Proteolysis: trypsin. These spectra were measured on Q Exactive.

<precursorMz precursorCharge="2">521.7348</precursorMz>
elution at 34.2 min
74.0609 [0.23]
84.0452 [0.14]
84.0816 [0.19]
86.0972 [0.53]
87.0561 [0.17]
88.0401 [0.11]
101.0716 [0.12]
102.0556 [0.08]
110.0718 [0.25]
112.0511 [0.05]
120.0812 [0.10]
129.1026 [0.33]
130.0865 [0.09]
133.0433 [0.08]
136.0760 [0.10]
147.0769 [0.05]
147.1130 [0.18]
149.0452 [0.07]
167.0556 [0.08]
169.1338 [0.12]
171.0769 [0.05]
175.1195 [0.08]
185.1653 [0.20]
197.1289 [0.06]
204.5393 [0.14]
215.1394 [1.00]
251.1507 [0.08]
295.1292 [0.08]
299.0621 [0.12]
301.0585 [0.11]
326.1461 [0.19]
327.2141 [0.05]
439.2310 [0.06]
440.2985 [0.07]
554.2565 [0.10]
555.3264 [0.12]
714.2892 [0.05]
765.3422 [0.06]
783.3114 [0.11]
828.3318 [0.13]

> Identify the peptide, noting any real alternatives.
TSHIDC(cam)NPV
Estimated probability: 99%

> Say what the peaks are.
y2+ at 215.1394 | imm. L/I at 86.0972 | imm. H at 110.0718 | a1+ at 74.0609 | b3+ at 326.1461 | imm. N at 87.0561 | b7+ at 828.3318 | imm. D at 88.0401 | b5+ at 554.2565 | imm. C(cam) at 133.0433 | HI internal at 251.1507 | y2-H2O+ at 197.1289 | b4+ at 439.2310 | b2-H2O+ at 171.0769 | b6+ at 714.2892

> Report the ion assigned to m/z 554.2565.
The signal at m/z 554.2565 corresponds to b5+, namely the first 5 residues (TSHID), charge 1+.